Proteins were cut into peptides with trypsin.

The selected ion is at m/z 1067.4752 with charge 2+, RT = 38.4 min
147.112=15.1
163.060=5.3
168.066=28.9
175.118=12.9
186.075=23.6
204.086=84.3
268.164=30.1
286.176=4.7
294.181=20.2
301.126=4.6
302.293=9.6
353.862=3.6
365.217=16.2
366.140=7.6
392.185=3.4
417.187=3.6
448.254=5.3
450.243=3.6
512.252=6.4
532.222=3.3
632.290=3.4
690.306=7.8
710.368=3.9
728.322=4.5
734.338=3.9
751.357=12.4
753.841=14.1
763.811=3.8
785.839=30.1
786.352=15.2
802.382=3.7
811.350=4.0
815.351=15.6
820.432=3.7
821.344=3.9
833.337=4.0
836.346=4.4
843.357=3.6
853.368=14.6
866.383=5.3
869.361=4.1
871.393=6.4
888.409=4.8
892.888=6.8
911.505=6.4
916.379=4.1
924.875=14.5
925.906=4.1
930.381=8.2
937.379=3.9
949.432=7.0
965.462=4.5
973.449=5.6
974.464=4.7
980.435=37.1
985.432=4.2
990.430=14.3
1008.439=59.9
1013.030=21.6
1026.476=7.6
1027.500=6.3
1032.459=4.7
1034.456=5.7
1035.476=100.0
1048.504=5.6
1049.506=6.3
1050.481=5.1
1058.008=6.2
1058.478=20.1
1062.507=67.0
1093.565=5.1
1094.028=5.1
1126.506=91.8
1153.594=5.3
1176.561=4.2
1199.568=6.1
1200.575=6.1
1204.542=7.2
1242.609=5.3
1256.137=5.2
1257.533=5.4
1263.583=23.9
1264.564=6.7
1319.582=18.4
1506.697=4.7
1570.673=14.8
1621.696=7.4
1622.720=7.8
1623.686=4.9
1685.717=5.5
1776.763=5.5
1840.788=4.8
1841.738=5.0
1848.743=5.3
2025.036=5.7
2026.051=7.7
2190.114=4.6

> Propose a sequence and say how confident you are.
1. ATLYDGSYHPVDSSEM[+15.9949]AFK (99%)

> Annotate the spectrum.
147.112 y1; 268.164 b3-H2O; 286.176 b3; 294.181 y2; 365.217 y3; 448.254 y4-CH4SO; 512.252 y4; 632.290 y11²⁺; 690.306 b7-H2O; 728.322 y6; 751.357 y7-CH4SO; 753.841 y14-CH4SO²⁺; 785.839 y14²⁺; 815.351 y7; 843.357 y15²⁺; 853.368 b8-H2O; 866.383 y8-CH4SO; 871.393 b8; 892.888 y16-CH4SO²⁺; 916.379 y16-NH3²⁺; 924.875 y16²⁺; 930.381 y8; 985.432 b18-H2O²⁺; 990.430 b9-H2O; 1008.439 b9; 1035.476 prec-CH4SO²⁺; 1058.478 prec-H2O²⁺; 1062.507 y10-CH4SO; 1126.506 y10; 1176.561 a11; 1199.568 y11-CH4SO; 1200.575 y11-CH4SO isotope; 1204.542 b11; 1263.583 y11; 1319.582 b12; 1570.673 y14; 1622.720 b15; 1685.717 y15; 1776.763 b17-CH4SO; 1840.788 b17; 1848.743 y16